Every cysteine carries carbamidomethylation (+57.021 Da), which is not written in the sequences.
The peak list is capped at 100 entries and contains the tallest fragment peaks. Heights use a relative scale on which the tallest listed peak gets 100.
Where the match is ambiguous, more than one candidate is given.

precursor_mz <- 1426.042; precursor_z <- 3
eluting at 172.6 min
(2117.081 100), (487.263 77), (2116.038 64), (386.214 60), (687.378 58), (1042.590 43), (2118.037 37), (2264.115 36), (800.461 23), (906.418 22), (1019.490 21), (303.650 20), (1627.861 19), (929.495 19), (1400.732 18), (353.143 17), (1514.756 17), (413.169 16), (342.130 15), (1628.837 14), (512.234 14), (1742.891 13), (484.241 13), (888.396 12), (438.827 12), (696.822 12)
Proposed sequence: EYSDGIQILPEDAVPGESIFPYLDLDDEIIELSITPNR
Estimated confidence: good
Theoretical neutral mass: 4275.0998 Da
Cleavages seen: 11 of 37
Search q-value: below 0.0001
Species: Streptococcus mutans
Measured neutral mass: 4275.104 Da
Order not fixed by the main ion series: E1-I8, P10-L23, D26-I29, S33-I34, P36-R38
Labelled peaks:
487.263: y4
386.214: y3
687.378: y6
1042.590: y9
800.461: y7
906.418: b8
1019.490: b9
1627.861: y14
929.495: y8
1514.756: y13
413.169: internal PEDA
342.130: internal PED
512.234: internal PEDAV
1742.891: y15
484.241: internal PGESI
888.396: b8-18

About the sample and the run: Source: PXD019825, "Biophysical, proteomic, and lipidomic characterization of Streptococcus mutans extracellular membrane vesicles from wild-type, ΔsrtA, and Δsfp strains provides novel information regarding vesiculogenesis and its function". Sample species: Streptococcus mutans serotype C. Conditions of this sample: material: cytoplasmic membrane; medium: Terleckyj defined medium; genotype: srtA deletion. The proteins were cleaved with trypsin. Measurements were performed with Q Exactive HF as the instrument.